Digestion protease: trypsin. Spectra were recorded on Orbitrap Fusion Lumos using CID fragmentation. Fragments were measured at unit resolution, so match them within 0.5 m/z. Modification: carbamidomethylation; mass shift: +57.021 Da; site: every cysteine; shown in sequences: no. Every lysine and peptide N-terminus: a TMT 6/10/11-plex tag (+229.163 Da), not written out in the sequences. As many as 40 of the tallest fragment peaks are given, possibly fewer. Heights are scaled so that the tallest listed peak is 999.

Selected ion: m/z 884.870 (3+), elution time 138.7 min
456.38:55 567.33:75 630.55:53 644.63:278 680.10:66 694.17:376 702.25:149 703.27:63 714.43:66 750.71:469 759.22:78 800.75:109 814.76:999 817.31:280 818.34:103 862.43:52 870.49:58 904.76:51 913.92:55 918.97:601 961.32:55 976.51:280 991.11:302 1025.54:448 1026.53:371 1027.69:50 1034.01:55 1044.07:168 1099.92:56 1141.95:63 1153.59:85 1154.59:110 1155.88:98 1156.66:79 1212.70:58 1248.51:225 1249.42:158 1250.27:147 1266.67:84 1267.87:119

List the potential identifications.
LLMDDLKVLQPTIFPVVPR 99%

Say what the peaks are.
b(2) (456.38), y(5) (567.33), b(7)^2 (644.63), b(8)^2 (694.17), b(4) (702.25), b(4) isotope (703.27), y(6) (714.43), b(9)^2 (750.71), b(10)^2 (814.76), b(5) (817.31), b(5) isotope (818.34), y(14)^2 (918.97), y(15)^2 (976.51), y(9) (1025.54), y(9) isotope (1026.53), b(14)^2 (1044.07), y(10) (1153.59), y(18)^2 (1155.88), y(11) (1266.67)

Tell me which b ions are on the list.
b2, b4, b5, b7, b8, b9, b10 and b14.

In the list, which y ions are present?
y5, y6, y9, y10, y11, y14, y15 and y18.

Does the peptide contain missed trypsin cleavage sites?
missed=1; after K7.

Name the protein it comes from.
Long-chain-fatty-acid--CoA ligase 1 (Acsl1, P41216), residues 351 to 369.